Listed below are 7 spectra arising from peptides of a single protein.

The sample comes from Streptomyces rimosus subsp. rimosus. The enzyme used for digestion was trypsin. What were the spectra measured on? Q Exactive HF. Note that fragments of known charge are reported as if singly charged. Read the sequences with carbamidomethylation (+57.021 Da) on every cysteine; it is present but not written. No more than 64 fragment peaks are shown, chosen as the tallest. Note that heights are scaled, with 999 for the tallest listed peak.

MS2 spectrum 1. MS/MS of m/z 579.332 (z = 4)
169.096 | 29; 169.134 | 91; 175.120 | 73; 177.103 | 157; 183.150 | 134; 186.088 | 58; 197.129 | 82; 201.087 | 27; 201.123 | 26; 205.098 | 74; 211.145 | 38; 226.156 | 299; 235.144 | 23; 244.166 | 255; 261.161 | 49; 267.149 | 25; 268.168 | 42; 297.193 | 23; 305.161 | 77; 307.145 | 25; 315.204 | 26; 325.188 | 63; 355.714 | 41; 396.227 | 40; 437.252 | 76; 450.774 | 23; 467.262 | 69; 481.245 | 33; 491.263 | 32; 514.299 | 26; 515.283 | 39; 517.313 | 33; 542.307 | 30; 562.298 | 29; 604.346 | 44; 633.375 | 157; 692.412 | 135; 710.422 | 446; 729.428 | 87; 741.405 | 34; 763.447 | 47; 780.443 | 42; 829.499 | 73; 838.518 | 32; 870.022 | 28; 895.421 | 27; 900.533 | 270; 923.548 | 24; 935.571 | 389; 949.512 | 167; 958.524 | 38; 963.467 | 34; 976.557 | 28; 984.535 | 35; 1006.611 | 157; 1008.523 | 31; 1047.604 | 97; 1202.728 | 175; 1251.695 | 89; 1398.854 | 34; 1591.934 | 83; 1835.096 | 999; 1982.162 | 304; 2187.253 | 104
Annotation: y2 +PK 244.166 | y3 +A 315.204 | y5 +QA 514.299 | y7 +PV 710.422 | y7(2+) 355.714 | y8 +K 838.518 | y9 +P 935.571 | y10 +A 1006.611 | y12 +PV 1202.728 | y14 +PV 1398.854 | y19 1835.096 | y20 +F 1982.162 | y22(3+) +GF 729.428 | b3 +GAG 186.088 | y2-18 226.156 | y3-18 297.193 | int AP 169.096 | int PV-28 169.134 | int GF-28 177.103 | int PV 197.129 | int GF 205.098 | int PVA 268.168 | int PVQ 325.188 | int PVQA 396.227 | int PGGPK 437.252 | int PVQAA 467.262
Best hit: GAGFFPGGPKPVPVAPKPVQAAPK (prob. 0.99)

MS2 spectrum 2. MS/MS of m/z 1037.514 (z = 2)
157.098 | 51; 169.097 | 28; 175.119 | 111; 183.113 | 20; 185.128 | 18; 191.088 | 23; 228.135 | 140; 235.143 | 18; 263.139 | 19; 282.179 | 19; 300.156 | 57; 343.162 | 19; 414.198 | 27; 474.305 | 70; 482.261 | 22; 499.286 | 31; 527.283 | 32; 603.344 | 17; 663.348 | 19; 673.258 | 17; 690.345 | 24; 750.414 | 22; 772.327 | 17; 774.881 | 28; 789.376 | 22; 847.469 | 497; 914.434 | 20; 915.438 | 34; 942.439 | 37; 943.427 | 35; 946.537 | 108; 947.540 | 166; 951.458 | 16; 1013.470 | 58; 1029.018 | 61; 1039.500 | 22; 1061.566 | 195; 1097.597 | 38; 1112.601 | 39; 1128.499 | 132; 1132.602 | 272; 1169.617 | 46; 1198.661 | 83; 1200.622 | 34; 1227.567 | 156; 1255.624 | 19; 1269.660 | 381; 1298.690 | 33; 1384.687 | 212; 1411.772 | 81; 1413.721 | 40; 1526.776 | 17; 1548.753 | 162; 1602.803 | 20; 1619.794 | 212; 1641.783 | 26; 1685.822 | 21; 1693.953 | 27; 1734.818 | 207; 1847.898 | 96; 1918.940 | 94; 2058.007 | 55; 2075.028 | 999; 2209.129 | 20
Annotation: y1 +R 175.119 | y4 +TVV 474.305 | y5 +E 603.344 | y6 +F 750.414 | y7 +P 847.469 | y8 +V 946.537 | y9 +D 1061.566 | y10 +A 1132.602 | y11 +H 1269.660 | y12 +D 1384.687 | b2 +GV 157.098 | b3 +A 228.135 | b6 +LDA 527.283 | b7 +Y 690.345 | b9 +DH 942.439 | b10 +A 1013.470 | b11 +D 1128.499 | b12 +V 1227.567 | y16-17(2+) 915.438 | a6 499.286 | a9 914.434 | int AL 185.128 | int ALD 300.156
Best hit: GVALDAYDHADVPFETVVR (prob. 0.99)

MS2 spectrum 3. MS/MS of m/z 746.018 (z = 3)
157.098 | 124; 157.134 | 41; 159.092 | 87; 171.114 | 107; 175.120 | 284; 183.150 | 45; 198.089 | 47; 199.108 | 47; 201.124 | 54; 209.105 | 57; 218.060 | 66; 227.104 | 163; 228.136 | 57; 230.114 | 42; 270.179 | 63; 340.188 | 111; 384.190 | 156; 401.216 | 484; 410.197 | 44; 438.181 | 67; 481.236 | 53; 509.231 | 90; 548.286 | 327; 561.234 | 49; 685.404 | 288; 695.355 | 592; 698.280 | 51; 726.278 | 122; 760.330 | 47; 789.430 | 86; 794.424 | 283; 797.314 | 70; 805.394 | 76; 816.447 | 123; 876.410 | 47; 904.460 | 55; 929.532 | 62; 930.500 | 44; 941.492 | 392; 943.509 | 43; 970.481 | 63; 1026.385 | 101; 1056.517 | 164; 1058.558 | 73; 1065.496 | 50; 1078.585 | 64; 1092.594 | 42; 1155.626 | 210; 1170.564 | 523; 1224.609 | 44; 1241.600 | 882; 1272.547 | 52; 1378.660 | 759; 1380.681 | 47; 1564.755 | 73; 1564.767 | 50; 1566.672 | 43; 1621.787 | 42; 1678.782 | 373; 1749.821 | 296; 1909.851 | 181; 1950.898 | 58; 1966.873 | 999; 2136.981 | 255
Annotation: y1 +R 175.120 | y3 +PE 401.216 | y4 +F 548.286 | y5 +F 695.355 | y6 +V 794.424 | y7 +F 941.492 | y8 +D 1056.517 | y9 +N 1170.564 | y10 +A 1241.600 | y11 +H 1378.660 | y14 +GGW 1678.782 | y15 +A 1749.821 | y16 +C 1909.851 | y17 +G 1966.873 | y19 +GI 2136.981 | b2 +VG 157.098 | y3-17 384.190 | int GI 171.114 | int PE-28 199.108 | int HA 209.105 | int GC 218.060 | int PE 227.104 | int GIG 228.136 | int WHAN 509.231 | W immonium 159.092
Best hit: VGIGCAGGWHANDFVFFPER (prob. 0.99)

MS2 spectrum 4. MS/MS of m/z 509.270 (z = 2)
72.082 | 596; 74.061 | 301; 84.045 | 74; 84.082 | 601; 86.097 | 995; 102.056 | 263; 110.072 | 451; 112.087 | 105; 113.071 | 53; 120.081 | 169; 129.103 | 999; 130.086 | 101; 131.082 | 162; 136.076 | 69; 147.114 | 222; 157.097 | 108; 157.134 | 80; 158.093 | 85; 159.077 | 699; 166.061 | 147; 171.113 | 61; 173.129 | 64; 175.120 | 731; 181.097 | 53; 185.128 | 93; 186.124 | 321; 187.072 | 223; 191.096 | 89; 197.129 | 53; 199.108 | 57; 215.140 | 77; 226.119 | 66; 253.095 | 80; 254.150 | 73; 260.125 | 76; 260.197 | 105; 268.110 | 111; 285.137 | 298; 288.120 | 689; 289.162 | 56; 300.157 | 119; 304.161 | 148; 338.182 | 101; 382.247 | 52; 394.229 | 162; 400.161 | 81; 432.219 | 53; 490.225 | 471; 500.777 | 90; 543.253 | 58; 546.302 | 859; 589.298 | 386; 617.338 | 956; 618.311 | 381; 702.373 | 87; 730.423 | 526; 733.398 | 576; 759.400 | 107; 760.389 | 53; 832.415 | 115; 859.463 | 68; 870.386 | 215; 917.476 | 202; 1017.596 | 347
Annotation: y1 +R 175.120 | y2 +N 289.162 | y5 +GSL 546.302 | y6 +A 617.338 | y7 +L 730.423 | y8 +E 859.463 | b2 +TG 159.077 | b3 +E 288.120 | y1-17 158.093 | a1 74.061 | a2 131.082 | a3 260.125 | int GEL 300.157 | E-18 immonium 84.045 | L/I immonium 86.097 | E immonium 102.056 | R-17 immonium 112.087
Best hit: TGELAGSLNR (prob. 0.98)

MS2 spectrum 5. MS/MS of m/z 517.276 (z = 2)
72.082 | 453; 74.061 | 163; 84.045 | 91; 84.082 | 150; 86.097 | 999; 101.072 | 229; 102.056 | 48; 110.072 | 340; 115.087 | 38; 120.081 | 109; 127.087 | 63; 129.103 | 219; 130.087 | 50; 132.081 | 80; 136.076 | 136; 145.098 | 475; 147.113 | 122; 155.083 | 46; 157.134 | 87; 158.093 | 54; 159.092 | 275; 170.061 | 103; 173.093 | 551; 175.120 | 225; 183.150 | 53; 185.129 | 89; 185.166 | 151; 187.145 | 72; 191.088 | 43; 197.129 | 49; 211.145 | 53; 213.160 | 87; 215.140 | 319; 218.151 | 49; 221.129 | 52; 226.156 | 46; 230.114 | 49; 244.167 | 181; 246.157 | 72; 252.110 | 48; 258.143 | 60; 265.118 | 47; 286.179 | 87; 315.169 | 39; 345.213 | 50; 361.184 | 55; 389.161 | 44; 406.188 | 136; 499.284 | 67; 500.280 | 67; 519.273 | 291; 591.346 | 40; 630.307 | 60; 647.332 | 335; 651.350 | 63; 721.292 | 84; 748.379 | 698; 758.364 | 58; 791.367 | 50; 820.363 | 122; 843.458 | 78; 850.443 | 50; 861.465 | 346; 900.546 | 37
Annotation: y1 +R 175.120 | y2 +A 246.157 | y3 +C 406.188 | y4 +L 519.273 | y5 +Q 647.332 | y6 +T 748.379 | y7 +L 861.465 | b2 +TA 173.093 | b3 +L 286.179 | y1-17 158.093 | y3-17 389.161 | y5-17 630.307 | y7-18 843.458 | b2-18 155.083 | a1 74.061 | a2 145.098 | int AL-28 157.134 | int AL 185.129 | int LT-28 187.145 | int LT-18 197.129 | int LT 215.140 | int TQ 230.114 | Q-17 immonium 84.045 | L/I immonium 86.097 | Q immonium 101.072
Best hit: TALTQLCAR (prob. 0.99)

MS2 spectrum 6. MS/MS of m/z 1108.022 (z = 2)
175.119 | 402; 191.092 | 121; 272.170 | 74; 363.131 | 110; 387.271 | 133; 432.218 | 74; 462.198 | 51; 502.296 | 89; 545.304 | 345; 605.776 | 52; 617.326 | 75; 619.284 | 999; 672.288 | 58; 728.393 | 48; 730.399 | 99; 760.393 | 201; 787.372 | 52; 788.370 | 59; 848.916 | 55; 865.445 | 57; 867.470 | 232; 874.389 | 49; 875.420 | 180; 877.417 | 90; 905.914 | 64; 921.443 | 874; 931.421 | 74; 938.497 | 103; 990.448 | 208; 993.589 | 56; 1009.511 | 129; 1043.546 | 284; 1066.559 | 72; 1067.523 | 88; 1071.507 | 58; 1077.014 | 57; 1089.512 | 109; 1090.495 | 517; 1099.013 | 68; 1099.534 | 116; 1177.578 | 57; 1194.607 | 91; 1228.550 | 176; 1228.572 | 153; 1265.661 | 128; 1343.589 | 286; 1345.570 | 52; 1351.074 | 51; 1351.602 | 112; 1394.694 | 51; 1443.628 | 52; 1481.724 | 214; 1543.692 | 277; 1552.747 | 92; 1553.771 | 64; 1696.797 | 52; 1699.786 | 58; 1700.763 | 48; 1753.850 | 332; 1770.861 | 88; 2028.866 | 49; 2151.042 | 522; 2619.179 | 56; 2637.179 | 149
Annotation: y1 +R 175.119 | y3 +LV 387.271 | y4 +D 502.296 | y5 +D 617.326 | y6 +L 730.399 | y7 +H 867.470 | y8 +A 938.497 | y9 +Q 1066.559 | y10 +Q 1194.607 | y11 +A 1265.661 | y12 +E 1394.694 | y13 +S 1481.724 | y14 +A 1552.747 | y16 +GS 1696.797 | y16(2+) 848.916 | y17 +G 1753.850 | y17(2+) 877.417 | b4 363.131 | b5 +V 462.198 | y10-17 1177.578 | precursor-18(2+) 1099.013
Best hit: ASGM[+15.9949]VGGSASEAQQAHLDDLVR (prob. 0.99)

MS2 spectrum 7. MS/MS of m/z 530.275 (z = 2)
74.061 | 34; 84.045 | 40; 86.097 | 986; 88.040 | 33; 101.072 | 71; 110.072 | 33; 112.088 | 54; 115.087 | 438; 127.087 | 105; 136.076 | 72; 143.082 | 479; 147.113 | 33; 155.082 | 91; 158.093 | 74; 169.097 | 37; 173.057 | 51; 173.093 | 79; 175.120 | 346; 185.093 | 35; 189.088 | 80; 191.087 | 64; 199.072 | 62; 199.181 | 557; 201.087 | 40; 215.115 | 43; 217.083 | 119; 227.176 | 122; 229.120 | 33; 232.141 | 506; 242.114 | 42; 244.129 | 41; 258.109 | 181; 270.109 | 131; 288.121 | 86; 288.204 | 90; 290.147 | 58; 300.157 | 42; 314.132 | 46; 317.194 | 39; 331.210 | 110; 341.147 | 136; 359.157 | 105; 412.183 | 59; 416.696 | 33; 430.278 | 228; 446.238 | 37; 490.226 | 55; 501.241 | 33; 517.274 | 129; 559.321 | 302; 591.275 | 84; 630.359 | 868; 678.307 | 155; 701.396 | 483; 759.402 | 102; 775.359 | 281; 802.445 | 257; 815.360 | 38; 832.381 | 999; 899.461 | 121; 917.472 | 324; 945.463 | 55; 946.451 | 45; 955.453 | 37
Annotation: y1 +R 175.120 | y2 +G 232.141 | y3 +V 331.210 | y4 +V 430.278 | y5 +E 559.321 | y6 +A 630.359 | y7 +A 701.396 | y8 +T 802.445 | y9 +D 917.472 | b2 +AA 143.082 | b3 +D 258.109 | b4 +T 359.157 | y1-17 158.093 | y2-17 215.115 | y9-18 899.461 | b4-18 341.147 | b5-18 412.183 | a2 115.087 | int TA-18 155.082 | int TA 173.093 | int DT-28 189.088 | int DT-18 199.072 | int AE 201.087 | int DT 217.083 | int EV 229.120 | int TAA 244.129 | int ADT-18 270.109 | int ADT 288.121 | int AEV 300.157 | T immonium 74.061 | E-18 immonium 84.045 | D immonium 88.040 | R-17 immonium 112.088
Best hit: AADTAAEVVGR (prob. 0.99)

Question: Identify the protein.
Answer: Linear gramicidin synthase subunit B (lgrB1, A0ABY3YSQ8).